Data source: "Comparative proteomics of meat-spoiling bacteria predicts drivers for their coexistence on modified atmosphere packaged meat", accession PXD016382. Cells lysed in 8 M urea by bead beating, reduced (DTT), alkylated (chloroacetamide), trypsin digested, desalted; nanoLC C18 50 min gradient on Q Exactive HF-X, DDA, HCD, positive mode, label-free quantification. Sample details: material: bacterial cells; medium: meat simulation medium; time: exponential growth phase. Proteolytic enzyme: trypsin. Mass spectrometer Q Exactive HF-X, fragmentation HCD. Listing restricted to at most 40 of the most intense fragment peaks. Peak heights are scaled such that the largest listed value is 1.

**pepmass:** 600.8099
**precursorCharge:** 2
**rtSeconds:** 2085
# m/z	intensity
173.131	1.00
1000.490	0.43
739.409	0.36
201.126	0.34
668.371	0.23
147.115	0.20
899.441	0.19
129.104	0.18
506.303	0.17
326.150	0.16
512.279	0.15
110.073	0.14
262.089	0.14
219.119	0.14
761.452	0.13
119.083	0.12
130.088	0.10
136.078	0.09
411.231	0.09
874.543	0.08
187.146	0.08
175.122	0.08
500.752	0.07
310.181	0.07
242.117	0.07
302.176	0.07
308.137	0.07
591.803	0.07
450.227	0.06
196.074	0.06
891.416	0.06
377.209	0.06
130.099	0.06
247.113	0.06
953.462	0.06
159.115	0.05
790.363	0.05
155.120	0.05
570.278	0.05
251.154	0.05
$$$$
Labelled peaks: 147.115 is y1; 310.181 is y2; 411.231 is y3; 512.279 is y4; 668.371 is y6; 739.409 is y7; 899.441 is y8; 450.227 is y8++; 1000.490 is y9; 500.752 is y9++; 201.126 is b2; 302.176 is b3; 129.104 is y1-H2O; 130.088 is y1-NH3; 173.131 is a2; 591.803 is parent-H2O++; 262.089 is internal TC[Carbamidomethyl]; 136.078 is Y immonium
Shortlist:
1. SITC[Carbamidomethyl]AGVTTYK, probability 99%
Modified residues: carbamidomethylation on C4
Elemental formula: C51H85N13O18S
Theoretical neutral mass: 1199.5856 Da
Matched intensity: 67%
Bond coverage: 8 of 10
Neutral mass: 1199.605 Da
Peptide ends: one end was not made by the enzyme
Order not shown by the fragments: S1-I2, G6-V7